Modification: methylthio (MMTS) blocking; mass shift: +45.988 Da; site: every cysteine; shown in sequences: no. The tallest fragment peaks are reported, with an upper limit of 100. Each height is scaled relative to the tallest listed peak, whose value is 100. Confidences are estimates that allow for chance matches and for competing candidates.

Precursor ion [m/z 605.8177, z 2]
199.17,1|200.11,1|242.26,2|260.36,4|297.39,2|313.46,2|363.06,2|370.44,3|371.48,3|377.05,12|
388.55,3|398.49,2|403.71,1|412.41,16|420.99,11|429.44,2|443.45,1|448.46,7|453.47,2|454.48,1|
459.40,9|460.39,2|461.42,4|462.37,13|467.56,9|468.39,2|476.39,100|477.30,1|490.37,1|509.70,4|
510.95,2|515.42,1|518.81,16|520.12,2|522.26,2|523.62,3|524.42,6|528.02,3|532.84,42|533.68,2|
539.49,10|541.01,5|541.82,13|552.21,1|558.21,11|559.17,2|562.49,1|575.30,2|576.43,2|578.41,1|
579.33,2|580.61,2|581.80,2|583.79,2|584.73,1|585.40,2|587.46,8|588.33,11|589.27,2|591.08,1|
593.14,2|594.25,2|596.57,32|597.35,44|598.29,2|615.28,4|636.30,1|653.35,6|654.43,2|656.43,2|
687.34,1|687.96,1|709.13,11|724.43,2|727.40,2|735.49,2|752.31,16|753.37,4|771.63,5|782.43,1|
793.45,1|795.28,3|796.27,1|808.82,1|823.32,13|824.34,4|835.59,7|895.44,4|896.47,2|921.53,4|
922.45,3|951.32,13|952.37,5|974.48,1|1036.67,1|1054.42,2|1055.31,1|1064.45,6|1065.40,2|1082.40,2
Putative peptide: RSANEGHAQLK
ID confidence: 99%
Mods: none
Explained intensity: 51%
Bonds covered: 7 of 10
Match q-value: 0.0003
Protein match: Uncharacterized protein (BEMITA_LOCUS6364, A0A9P0F0Z5)
Residues whose order the peaks leave open: S2-E5
Marked peaks: 476.39 is b9++; 532.84 is b10++; 596.57 is p-H2O++; 518.81 is y10-H2O++; 412.41 is b8++; 752.31 is b7; 823.32 is b8; 951.32 is b9; 558.21 is b5; 459.40 is y4; 653.35 is y6; 1064.45 is b10; 952.37 is b9 13C; 753.37 is b7 13C; 824.34 is b8 13C; 615.28 is b6; 1065.40 is b10 13C; 559.17 is b5 13C; 1054.42 is y10; 654.43 is y6 13C; 460.39 is y4 13C; 1055.31 is y10 13C

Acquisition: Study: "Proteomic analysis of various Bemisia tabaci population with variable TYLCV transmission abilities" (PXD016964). The sample was taken from Bemisia tabaci. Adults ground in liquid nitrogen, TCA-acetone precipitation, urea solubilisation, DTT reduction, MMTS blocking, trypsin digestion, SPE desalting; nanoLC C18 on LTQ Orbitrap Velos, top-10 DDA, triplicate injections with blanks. Conditions of this sample: material: whole adult insects; medium: cotton seedlings. The proteins were cleaved with trypsin. Tandem mass spectra were obtained on LTQ Orbitrap Velos. Fragment masses are of low resolution, good to about 0.5 m/z.